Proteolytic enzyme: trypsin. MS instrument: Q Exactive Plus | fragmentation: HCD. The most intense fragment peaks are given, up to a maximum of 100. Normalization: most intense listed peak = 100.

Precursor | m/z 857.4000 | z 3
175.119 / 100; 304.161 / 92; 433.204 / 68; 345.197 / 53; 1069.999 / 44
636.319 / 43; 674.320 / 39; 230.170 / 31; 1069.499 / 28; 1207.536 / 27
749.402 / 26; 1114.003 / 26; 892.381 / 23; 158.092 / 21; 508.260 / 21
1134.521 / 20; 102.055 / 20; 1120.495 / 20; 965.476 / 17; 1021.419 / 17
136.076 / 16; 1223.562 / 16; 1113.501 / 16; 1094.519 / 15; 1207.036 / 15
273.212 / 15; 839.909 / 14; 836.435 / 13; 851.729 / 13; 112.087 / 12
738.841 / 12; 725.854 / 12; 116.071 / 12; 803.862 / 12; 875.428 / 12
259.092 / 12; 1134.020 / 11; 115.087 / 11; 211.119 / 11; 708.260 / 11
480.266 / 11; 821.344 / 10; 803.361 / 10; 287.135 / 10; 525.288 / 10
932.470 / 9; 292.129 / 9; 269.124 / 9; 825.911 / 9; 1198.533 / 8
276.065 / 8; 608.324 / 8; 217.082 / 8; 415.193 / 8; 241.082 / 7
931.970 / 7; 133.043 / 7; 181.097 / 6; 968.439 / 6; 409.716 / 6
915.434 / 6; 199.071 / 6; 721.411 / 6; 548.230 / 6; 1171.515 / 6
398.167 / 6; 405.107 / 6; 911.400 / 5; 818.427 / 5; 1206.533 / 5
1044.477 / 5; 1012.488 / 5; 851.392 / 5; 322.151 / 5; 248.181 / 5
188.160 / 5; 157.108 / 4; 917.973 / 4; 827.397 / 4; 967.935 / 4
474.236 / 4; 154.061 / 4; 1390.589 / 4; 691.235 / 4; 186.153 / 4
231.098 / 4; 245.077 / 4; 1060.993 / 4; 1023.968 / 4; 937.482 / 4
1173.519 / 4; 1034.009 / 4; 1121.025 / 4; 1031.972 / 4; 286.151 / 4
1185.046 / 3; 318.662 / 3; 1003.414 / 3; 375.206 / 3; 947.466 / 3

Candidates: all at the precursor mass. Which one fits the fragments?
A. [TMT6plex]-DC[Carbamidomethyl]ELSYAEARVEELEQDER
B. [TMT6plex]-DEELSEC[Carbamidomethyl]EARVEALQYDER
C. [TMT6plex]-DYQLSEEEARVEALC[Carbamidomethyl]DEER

Best fit: C

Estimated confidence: secure
Peaks accounted for:
102.055 → immonium E
112.087 → immonium R-NH3
133.043 → immonium C(cam)
136.076 → immonium Y
157.108 → y(1)-H2O
158.092 → y(1)-NH3
175.119 → y(1)
199.071 → internal SE-H2O
217.082 → internal SE
230.170 → whole tag
231.098 → internal EE-CO
241.082 → internal EE-H2O
245.077 → internal DE
259.092 → internal EE
276.065 → internal C[Carbamidomethyl]D
286.151 → y(2)-H2O
287.135 → y(2)-NH3
292.129 → internal YQ
304.161 → y(2)
345.197 → b(1)
405.107 → internal C[Carbamidomethyl]DE
415.193 → y(3)-H2O
433.204 → y(3)
480.266 → a(2)
508.260 → b(2)
548.230 → y(4)
608.324 → a(3)
636.319 → b(3)
674.320 → y(11)^2+
691.235 → y(5)-NH3
708.260 → y(5)
721.411 → a(4)
725.854 → b(10)^2+
738.841 → y(12)^2+
749.402 → b(4)
803.361 → y(13)^2+
803.862 → y(13)^2+ isotope
818.427 → b(5)-H2O
821.344 → y(6)
836.435 → b(5)
839.909 → b(12)^2+
851.392 → prec-H2O^3+
851.729 → prec-NH3^3+
875.428 → b(13)^2+
892.381 → y(7)
911.400 → y(15)^2+
931.970 → b(14)^2+
932.470 → b(14)^2+ isotope
937.482 → a(6)
947.466 → b(6)-H2O
965.476 → b(6)
967.935 → y(16)^2+
968.439 → y(16)^2+ isotope
1003.414 → y(8)-H2O
1021.419 → y(8)
1031.972 → y(17)^2+
1060.993 → b(16)-NH3^2+
1069.499 → b(16)^2+
1069.999 → b(16)^2+ isotope
1094.519 → b(7)
1113.501 → y(18)^2+
1114.003 → y(18)^2+ isotope
1120.495 → y(9)
1134.020 → b(17)^2+
1134.521 → b(17)^2+ isotope
1198.533 → b(18)^2+
1206.533 → b(8)-NH3
1223.562 → b(8)